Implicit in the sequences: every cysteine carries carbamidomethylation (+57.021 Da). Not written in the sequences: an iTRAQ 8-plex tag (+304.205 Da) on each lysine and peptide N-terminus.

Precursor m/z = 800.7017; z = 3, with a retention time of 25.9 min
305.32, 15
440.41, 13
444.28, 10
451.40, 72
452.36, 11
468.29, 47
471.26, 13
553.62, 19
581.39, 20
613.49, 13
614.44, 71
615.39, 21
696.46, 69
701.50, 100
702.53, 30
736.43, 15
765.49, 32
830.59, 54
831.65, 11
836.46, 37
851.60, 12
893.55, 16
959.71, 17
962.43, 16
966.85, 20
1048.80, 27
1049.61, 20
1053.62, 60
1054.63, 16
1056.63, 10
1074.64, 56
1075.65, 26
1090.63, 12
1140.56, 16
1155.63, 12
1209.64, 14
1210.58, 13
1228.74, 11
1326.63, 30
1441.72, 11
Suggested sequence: SEDEAGCSSVDEESYK (99%)
Calculated mass: 2399.0896 Da | Error: -2.6 ppm | Explained intensity: 68% | Bond coverage: 11 of 15 | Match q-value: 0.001 | Measured neutral mass: 2399.083 Da
Labelled peaks: 451.40 = y1 | 452.36 = y1 isotope | 614.44 = y2 | 615.39 = y2 isotope | 701.50 = y3 | 702.53 = y3 isotope | 765.49 = b4 | 830.59 = y4 | 831.65 = y4 isotope | 836.46 = b5 | 893.55 = b6 | 959.71 = y5 | 1053.62 = b7 | 1054.63 = b7 isotope | 1056.63 = y6-H2O | 1074.64 = y6 | 1075.65 = y6 isotope | 1140.56 = b8 | 1155.63 = y7-H2O | 1209.64 = b9-H2O | 1210.58 = b9-H2O isotope | 1326.63 = b10 | 1441.72 = b11

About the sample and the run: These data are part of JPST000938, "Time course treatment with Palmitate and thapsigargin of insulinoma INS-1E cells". Species of origin: Rattus rattus. Experimental condition: material: INS-1E insulinoma cells; strain: INS-1E. Proteolysis: trypsin. Spectra were acquired by CID fragmentation; the instrument was LTQ Orbitrap Velos. The fragment scans are low resolution (about ±0.5 m/z).